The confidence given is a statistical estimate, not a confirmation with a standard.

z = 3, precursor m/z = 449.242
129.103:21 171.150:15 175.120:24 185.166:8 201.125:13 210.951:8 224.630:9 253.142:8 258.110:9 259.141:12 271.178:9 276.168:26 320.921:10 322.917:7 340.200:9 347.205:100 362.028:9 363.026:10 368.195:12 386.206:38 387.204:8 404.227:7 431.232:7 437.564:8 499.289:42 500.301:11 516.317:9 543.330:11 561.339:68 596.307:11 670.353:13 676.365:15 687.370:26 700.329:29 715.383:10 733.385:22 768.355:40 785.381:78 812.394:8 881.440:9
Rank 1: KAADLNGDLTATR
Reliability: 0.99
Formula: C55H96N18O21; Calculated mass: 1344.6997 Da; Intensity explained: 71%; Backbone bonds with an ion: 10 of 12; Source protein: Reticulocalbin-1 (RCN1, Q15293); Protein positions: 176-188; Order not shown by the fragments: K1-A3
Peak labels:
- y1, 175.120
- y2, 276.168
- y3, 347.205
- y4^2, 224.630
- y5, 561.339
- y6, 676.365
- y7, 733.385
- b3, 271.178
- b4, 386.206
- b5, 499.289
- b7, 670.353
- b8, 785.381
- y2-NH3, 259.141
- y5-H2O, 543.330
- y7-H2O, 715.383
- b4-H2O, 368.195
- b6-NH3, 596.307
- b8-NH3, 768.355
- b9-NH3, 881.440
- internal AAD, 258.110

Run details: Taxonomy: Homo sapiens. The data were collected using HCD fragmentation.